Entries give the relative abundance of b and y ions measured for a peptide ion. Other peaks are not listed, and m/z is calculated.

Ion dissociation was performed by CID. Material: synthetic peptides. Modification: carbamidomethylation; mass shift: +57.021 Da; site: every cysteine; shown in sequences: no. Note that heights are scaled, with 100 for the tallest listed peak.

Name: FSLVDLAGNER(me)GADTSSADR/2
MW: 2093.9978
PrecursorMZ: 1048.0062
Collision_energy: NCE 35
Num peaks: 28
448.215 3 y(4)
525.252 5 y(10)^2
535.247 3 y(5)
589.773 3 y(11)^2
608.820 1 b(11)^2
636.295 87 y(6)
637.330 8 b(12)^2
672.849 2 b(13)^2
675.371 1 b(6)
710.824 2 y(14)^2
746.408 3 b(7)
751.322 3 y(7)
767.366 100 y(15)^2
803.430 1 b(8)
822.359 3 y(8)
824.880 3 y(16)^2
874.414 3 y(17)^2
879.380 12 y(9)
930.956 3 y(18)^2
974.472 3 y(19)^2
1178.540 1 y(11)
1216.632 5 b(11)
1273.654 2 b(12)
1292.583 1 y(12)
1344.691 3 b(13)
1459.718 94 b(14)
1560.765 1 b(15)
1920.893 31 b(19)

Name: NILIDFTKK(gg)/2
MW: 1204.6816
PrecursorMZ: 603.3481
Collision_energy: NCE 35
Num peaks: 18
228.134 32 b(2)
261.156 17 y(1)
341.218 87 b(3)
376.701 84 y(5)^2
389.251 15 y(2)
433.243 2 y(6)^2
454.302 32 b(4)
473.274 2 b(8)^2
490.298 38 y(3)
546.327 41 y(8)^2
569.329 17 b(5)
637.367 28 y(4)
716.398 12 b(6)
752.394 100 y(5)
817.445 11 b(7)
865.478 85 y(6)
945.540 12 b(8)
978.562 86 y(7)

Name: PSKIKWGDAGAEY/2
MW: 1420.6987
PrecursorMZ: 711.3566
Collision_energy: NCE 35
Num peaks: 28
311.124 3 y(2)
313.187 7 b(3)
426.271 22 b(4)
439.182 1 y(4)
456.751 1 b(8)^2
492.269 4 b(9)^2
510.219 8 y(5)
520.780 2 b(10)^2
554.366 11 b(5)
555.267 4 y(10)^2
556.298 15 b(11)^2
619.314 15 y(11)^2
620.820 100 b(12)^2
625.246 2 y(6)
662.830 6 y(12)^2
682.268 7 y(7)
740.445 9 b(6)
797.467 4 b(7)
868.347 24 y(8)
912.494 25 b(8)
983.531 9 b(9)
996.442 25 y(9)
1040.552 5 b(10)
1109.526 15 y(10)
1111.589 16 b(11)
1237.621 3 y(11)
1240.632 2 b(12)
1324.653 1 y(12)

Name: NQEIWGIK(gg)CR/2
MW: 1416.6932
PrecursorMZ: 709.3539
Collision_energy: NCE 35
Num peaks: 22
243.109 16 b(2)
335.150 12 y(2)
372.151 36 b(3)
374.200 1 y(5)^2
467.240 6 y(6)^2
485.235 35 b(4)
523.782 2 y(7)^2
542.283 2 b(8)^2
577.287 62 y(3)
588.303 6 y(8)^2
622.298 2 b(9)^2
652.332 33 y(9)^2
671.315 29 b(5)
690.372 22 y(4)
728.336 6 b(6)
747.393 85 y(5)
841.420 21 b(7)
933.472 100 y(6)
1046.556 26 y(7)
1083.558 7 b(8)
1175.599 22 y(8)
1243.589 4 b(9)

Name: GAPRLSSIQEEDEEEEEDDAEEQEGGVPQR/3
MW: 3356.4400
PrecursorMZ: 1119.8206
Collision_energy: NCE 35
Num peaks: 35
400.230 33 y(3)
499.299 3 y(4)
556.320 3 y(5)
613.342 12 y(6)
742.384 8 y(7)
782.452 3 b(8)
835.879 2 b(15)^2
870.443 8 y(8)
900.400 3 b(16)^2
910.510 2 b(9)
964.921 3 b(17)^2
999.485 12 y(9)
1022.435 7 b(18)^2
1039.553 2 b(10)
1079.948 8 b(19)^2
1128.528 3 y(10)
1168.596 2 b(11)
1179.988 8 b(21)^2
1199.565 5 y(11)
1224.476 1 y(21)^2
1244.510 8 b(22)^2
1283.623 2 b(12)
1288.505 3 y(22)^2
1308.539 8 b(23)^2
1314.592 3 y(12)
1373.060 15 b(24)^2
1401.571 4 b(25)^2
1412.665 3 b(13)
1429.619 5 y(13)
1432.079 1 y(25)^2
1479.616 100 b(27)^2
1541.708 2 b(14)
1558.662 2 y(14)
1592.172 6 b(29)^2
1670.750 2 b(15)

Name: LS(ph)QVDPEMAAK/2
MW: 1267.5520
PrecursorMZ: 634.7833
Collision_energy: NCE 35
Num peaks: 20
218.150 5 y(2)
281.090 3 b(2)
289.187 8 y(3)
409.148 5 b(3)
420.228 9 y(4)
430.713 1 y(8)^2
494.742 18 y(9)^2
508.217 18 b(4)
549.270 5 y(5)
578.241 18 y(10)^2
623.244 48 b(5)
646.323 100 y(6)
761.350 76 y(7)
849.339 4 b(7)
860.418 24 y(8)
980.379 4 b(8)
988.477 12 y(9)
1051.417 6 b(9)
1122.454 8 b(10)
1155.475 2 y(10)

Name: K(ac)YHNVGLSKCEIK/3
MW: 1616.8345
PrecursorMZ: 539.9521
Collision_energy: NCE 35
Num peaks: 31
260.197 29 y(2)
275.139 1 y(4)^2
293.143 2 b(4)^2
334.176 10 b(2)
339.186 2 y(5)^2
342.677 2 b(5)^2
371.188 3 b(6)^2
382.702 10 y(6)^2
427.730 2 b(7)^2
439.244 4 y(7)^2
467.755 6 y(8)^2
471.235 8 b(3)
517.289 3 y(9)^2
549.270 8 y(4)
574.311 8 y(10)^2
585.278 5 b(4)
615.308 4 b(10)^2
642.840 69 y(11)^2
677.365 5 y(5)
679.830 100 b(11)^2
684.346 8 b(5)
724.372 14 y(12)^2
736.372 21 b(12)^2
741.368 14 b(6)
764.397 21 y(6)
854.452 18 b(7)
877.481 3 y(7)
934.503 5 y(8)
941.484 9 b(8)
1033.571 2 y(9)
1069.579 2 b(9)

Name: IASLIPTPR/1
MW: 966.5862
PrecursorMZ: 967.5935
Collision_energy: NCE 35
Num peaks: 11
272.172 10 y(2)
373.219 5 y(3)
385.245 49 b(4)
470.272 100 y(4)
498.329 30 b(5)
583.356 36 y(5)
595.381 5 b(6)
696.440 78 y(6)
783.472 15 y(7)
793.482 5 b(8)
854.509 12 y(8)

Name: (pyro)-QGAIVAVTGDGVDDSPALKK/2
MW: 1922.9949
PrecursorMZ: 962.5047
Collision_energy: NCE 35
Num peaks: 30
353.182 26 b(4)
388.292 2 y(3)
452.250 55 b(5)
459.329 1 y(4)
515.282 2 y(10)^2
523.287 60 b(6)
556.382 12 y(5)
601.307 1 y(12)^2
622.356 21 b(7)
643.414 44 y(6)
651.830 5 y(13)^2
701.365 8 y(14)^2
723.404 13 b(8)
736.883 23 y(15)^2
758.441 27 y(7)
786.417 21 y(16)^2
842.959 5 y(17)^2
873.468 20 y(8)
878.478 2 y(18)^2
895.452 1 b(10)
972.536 4 y(9)
1029.557 70 y(10)
1051.542 4 b(12)
1144.584 14 y(11)
1201.606 55 y(12)
1302.654 100 y(13)
1368.628 3 b(15)
1401.722 30 y(14)
1472.759 36 y(15)
1571.828 4 y(16)

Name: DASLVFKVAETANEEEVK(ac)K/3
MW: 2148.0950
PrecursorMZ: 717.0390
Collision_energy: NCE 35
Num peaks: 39
274.103 3 b(3)
317.218 13 y(2)
387.187 6 b(4)
402.211 1 y(6)^2
416.287 12 y(3)
459.232 8 y(7)^2
466.266 3 b(9)^2
486.256 17 b(5)
494.751 2 y(8)^2
530.787 7 b(10)^2
545.329 29 y(4)
581.311 13 b(11)^2
609.796 14 y(10)^2
616.830 12 b(12)^2
633.324 5 b(6)
645.315 4 y(11)^2
673.851 4 b(13)^2
674.372 46 y(5)
694.849 6 y(12)^2
738.372 27 b(14)^2
758.896 4 y(13)^2
761.419 3 b(7)
803.415 31 y(6)
832.430 32 y(14)^2
860.488 5 b(8)
867.415 13 b(16)^2
881.965 41 y(15)^2
917.457 63 y(7)
931.525 21 b(9)
938.507 16 y(16)^2
982.023 15 y(17)^2
988.495 9 y(8)
1002.002 100 b(18)^2
1017.541 2 y(18)^2
1060.567 16 b(10)
1089.542 4 y(9)
1161.615 4 b(11)
1218.585 2 y(10)
1232.652 7 b(12)

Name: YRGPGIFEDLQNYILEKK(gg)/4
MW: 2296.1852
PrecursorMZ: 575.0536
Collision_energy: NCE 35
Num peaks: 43
248.825 2 y(5)^3
261.156 6 y(1)
303.180 1 y(6)^3
316.192 12 y(4)^2
320.172 2 b(2)
322.679 15 b(6)^2
372.734 6 y(5)^2
383.880 3 y(8)^3
389.251 9 y(2)
396.214 24 b(7)^2
421.575 4 y(9)^3
454.266 6 y(6)^2
459.917 2 y(10)^3
460.735 34 b(8)^2
474.246 2 b(4)
502.931 8 y(11)^3
511.287 11 y(7)^2
518.293 74 y(3)
531.267 8 b(5)
551.954 62 y(12)^3
589.649 1 y(13)^3
631.377 100 y(4)
638.820 12 b(11)^2
641.007 1 y(15)^3
644.352 43 b(6)
660.014 2 y(16)^3
679.686 3 b(17)^3
689.372 72 y(10)^2
695.841 35 b(12)^2
712.048 2 y(17)^3
744.461 34 y(5)
753.894 29 y(11)^2
777.373 34 b(13)^2
791.420 8 b(7)
827.428 25 y(12)^2
833.915 12 b(14)^2
890.457 2 b(15)^2
907.525 3 y(6)
912.481 1 y(14)^2
920.462 3 b(8)
954.978 3 b(16)^2
1021.568 1 y(7)
1035.489 2 b(9)

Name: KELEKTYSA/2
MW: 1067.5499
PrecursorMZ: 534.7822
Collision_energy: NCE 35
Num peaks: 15
258.145 4 b(2)
314.687 8 b(5)^2
371.229 4 b(3)
441.198 8 y(4)
446.742 12 b(7)^2
470.735 12 y(8)^2
490.258 100 b(8)^2
500.271 12 b(4)
569.293 8 y(5)
628.366 8 b(5)
698.336 12 y(6)
729.414 4 b(6)
811.420 32 y(7)
892.477 8 b(7)
940.462 32 y(8)

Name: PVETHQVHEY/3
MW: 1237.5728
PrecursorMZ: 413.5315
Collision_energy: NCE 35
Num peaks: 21
182.081 25 y(1)
197.128 20 b(2)
282.642 24 b(5)^2
311.124 7 y(2)
326.171 13 b(3)
338.158 11 y(5)^2
346.672 22 b(6)^2
396.206 9 b(7)^2
406.688 10 y(6)^2
427.219 3 b(4)
448.183 11 y(3)
457.212 45 y(7)^2
464.735 100 b(8)^2
521.733 44 y(8)^2
529.257 75 b(9)^2
547.251 14 y(4)
564.278 11 b(5)
571.267 46 y(9)^2
675.310 18 y(5)
692.336 2 b(6)
791.405 10 b(7)

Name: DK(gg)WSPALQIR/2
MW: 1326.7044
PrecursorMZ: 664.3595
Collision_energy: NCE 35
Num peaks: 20
288.203 8 y(2)
300.695 2 y(5)^2
358.172 24 b(2)
416.262 20 y(3)
456.732 1 b(7)^2
485.777 1 y(8)^2
529.346 9 y(4)
544.251 60 b(3)
577.304 1 b(9)^2
600.383 5 y(5)
606.846 24 y(9)^2
631.283 40 b(4)
697.436 91 y(6)
728.336 2 b(5)
784.468 96 y(7)
799.373 4 b(6)
912.457 11 b(7)
970.547 100 y(8)
1040.516 7 b(8)
1153.600 9 b(9)